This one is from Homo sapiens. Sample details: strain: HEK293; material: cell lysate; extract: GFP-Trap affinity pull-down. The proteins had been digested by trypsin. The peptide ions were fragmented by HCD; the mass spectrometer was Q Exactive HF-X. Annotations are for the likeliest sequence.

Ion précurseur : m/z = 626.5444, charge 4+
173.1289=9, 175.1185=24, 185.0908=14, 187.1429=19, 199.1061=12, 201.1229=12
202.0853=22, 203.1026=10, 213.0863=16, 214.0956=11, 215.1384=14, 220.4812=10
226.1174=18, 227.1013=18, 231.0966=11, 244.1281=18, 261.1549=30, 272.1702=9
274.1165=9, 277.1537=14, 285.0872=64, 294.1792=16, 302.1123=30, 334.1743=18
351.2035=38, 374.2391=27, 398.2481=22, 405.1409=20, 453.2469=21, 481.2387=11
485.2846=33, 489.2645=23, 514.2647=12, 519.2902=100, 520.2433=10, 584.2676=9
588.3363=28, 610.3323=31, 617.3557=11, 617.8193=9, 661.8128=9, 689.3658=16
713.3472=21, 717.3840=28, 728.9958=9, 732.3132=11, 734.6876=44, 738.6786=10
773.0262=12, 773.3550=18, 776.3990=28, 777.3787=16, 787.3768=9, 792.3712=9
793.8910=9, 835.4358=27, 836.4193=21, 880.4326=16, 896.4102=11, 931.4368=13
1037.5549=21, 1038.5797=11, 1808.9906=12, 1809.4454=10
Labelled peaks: 261.1549 is y2 +NK | 374.2391 is y3 +L | 489.2645 is y4 +D | 588.3363 is y5 +V | 717.3840 is y6 +E | 880.4326 is y7 +Y | 931.4368 is y16++ | 734.6876 is y19+++ +PDK | 773.0262 is y20+++ +D | 302.1123 is b2 +WD | 244.1281 is y2-NH3 | 274.1165 is a2 | 584.2676 is internal PDKAGD | 773.3550 is y20+++ M+1
Proposed peptide: WDPDKAGDKPHM(+15.99)QTYEVDLNK
Confidence in the match: 0.90
PTMs: oxidation on M12
Mass error: -0.0 ppm
Bond coverage: 9 of 20
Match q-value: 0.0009
Protein match: Succinate dehydrogenase [ubiquinone] iron-sulfur subunit, mitochondrial (SDHB, P21912)
Stretches of unproven order: P3-K5, A6-T14, N20-K21